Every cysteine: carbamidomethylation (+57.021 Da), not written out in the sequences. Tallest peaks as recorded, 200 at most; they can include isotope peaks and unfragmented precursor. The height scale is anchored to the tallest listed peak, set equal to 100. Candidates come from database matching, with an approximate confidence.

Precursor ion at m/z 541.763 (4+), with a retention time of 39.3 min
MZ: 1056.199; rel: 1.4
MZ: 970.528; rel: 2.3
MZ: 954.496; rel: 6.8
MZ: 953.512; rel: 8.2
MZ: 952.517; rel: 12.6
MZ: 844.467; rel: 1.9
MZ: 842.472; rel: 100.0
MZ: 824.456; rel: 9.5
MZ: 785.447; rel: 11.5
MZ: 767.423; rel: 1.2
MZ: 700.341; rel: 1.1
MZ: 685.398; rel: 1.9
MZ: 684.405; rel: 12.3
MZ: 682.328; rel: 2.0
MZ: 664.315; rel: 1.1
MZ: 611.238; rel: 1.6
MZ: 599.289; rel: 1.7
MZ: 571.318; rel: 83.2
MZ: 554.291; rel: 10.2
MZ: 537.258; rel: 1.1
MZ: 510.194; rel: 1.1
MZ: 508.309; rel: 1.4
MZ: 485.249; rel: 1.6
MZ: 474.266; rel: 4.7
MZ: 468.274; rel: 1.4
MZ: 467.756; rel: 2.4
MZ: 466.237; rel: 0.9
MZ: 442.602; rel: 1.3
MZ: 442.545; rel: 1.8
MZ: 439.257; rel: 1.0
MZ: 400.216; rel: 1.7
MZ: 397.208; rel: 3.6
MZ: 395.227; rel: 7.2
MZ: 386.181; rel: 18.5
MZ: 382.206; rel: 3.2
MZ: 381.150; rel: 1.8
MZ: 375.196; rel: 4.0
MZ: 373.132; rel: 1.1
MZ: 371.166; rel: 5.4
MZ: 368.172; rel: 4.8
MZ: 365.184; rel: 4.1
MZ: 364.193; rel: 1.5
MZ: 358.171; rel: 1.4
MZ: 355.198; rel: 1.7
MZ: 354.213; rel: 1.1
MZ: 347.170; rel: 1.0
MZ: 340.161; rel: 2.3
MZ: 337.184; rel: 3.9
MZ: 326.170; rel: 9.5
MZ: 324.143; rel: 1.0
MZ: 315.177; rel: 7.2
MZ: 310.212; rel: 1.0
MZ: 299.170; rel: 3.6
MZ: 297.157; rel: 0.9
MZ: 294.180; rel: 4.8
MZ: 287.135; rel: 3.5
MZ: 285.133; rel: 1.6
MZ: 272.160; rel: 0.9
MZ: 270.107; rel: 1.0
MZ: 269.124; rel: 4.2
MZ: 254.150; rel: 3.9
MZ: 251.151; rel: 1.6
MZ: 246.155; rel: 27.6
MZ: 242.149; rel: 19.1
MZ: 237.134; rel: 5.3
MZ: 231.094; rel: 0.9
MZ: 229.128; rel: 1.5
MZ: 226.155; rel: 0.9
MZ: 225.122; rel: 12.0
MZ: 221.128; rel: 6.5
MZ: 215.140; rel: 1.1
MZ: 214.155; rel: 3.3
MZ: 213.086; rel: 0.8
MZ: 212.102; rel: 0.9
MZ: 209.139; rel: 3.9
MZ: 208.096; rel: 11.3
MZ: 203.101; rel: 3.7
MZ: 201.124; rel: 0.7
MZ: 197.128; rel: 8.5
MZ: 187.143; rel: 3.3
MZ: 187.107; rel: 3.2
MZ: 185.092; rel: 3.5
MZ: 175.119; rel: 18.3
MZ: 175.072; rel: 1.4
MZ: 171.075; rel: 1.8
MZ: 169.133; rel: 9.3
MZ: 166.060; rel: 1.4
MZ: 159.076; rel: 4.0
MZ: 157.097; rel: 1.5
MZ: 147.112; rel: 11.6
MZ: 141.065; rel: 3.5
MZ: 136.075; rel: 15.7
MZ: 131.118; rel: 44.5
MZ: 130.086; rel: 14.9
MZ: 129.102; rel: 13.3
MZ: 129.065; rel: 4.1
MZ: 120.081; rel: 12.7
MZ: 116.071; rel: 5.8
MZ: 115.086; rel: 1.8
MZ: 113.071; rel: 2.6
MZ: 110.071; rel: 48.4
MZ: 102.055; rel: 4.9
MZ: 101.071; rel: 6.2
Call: TFHVGGTASSTTEENHITFK
ID confidence: 90%
Formula: C94H142N26O33; Theoretical neutral mass: 2163.0233 Da; Matched intensity: 21%; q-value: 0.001; Protein match: DNA-directed RNA polymerase subunit beta' (rpoC, A0AA87NRH8); Protein positions: 898-917; Residues the ladder does not order: T1-H3, A8-H16
Fragment ions:
110.071: imm(H)
386.181: b3
130.086: y1-17
129.102: y1-18
120.081: imm(F)
147.112: y1
395.227: y3
221.128: a2
102.055: imm(E)
368.172: b3-18
294.180: y2
682.328: b7-18
599.289: b6
485.249: b4
508.309: y4
537.258: precursor-18(4+)
700.341: b7

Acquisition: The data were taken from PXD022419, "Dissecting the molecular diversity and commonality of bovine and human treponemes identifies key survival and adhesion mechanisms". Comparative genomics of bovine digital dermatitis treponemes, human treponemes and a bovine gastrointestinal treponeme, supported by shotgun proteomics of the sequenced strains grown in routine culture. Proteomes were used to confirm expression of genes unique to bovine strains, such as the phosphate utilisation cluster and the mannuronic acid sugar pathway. Sample conditions: material: cell pellet. Proteolysis was carried out with trypsin. MS used: Q Exactive.